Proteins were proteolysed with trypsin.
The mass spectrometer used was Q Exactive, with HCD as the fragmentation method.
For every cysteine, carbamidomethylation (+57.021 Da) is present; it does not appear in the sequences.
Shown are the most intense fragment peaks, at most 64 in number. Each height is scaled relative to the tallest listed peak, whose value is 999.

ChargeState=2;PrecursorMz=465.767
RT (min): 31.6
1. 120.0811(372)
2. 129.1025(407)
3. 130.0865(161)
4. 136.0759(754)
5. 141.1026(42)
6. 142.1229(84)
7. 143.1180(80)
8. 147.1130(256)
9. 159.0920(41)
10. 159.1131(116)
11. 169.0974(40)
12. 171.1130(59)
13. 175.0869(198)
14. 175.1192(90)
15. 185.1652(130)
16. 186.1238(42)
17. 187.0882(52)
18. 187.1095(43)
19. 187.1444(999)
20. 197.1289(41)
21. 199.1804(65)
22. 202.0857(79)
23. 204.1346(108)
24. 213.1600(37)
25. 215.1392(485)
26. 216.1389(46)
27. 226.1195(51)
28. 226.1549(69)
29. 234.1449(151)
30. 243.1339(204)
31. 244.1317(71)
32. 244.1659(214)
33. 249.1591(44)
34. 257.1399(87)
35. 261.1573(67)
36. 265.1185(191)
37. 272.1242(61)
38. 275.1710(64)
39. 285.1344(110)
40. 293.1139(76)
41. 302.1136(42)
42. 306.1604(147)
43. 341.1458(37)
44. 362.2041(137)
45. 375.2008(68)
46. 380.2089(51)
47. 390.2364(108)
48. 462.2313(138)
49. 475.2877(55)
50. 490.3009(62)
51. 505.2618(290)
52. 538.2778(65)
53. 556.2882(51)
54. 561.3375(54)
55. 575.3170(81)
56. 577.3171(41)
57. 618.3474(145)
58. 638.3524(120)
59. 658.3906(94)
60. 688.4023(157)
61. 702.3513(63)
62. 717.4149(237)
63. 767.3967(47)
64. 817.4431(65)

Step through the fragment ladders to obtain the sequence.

For the precursor at m/z 465.767 in charge state 2+, the neutral mass is 929.519 Da.

y ladder as read from the C-terminus, with water plus a proton (19.018) as the base:
y1 147.1130: +128.0952 = K
y2 261.1573: +114.0443 = N
y3 375.2008: +114.0435 = N
y4 462.2313: +87.0305 = S
y5 575.3170: +113.0857 = L/I
y6 688.4023: +113.0853 = L/I
y7 817.4431: +129.0408 = E
Taking the last y ion from MH+ leaves 113.08 = L/I

The sequence assigned to this spectrum is IELLSNNK, and its computed mass is 929.518 Da. Caveat: nothing in these steps tells L from I.

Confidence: 0.99
Peak identities: 129.1025 (y1-H2O) | 130.0865 (y1-NH3) | 147.1130 (y1) | 215.1392 (a2) | 243.1339 (b2) | 244.1317 (y2-NH3) | 261.1573 (y2) | 375.2008 (y3) | 462.2313 (y4) | 575.3170 (y5) | 688.4023 (y6) | 767.3967 (b7-NH3) | 817.4431 (y7)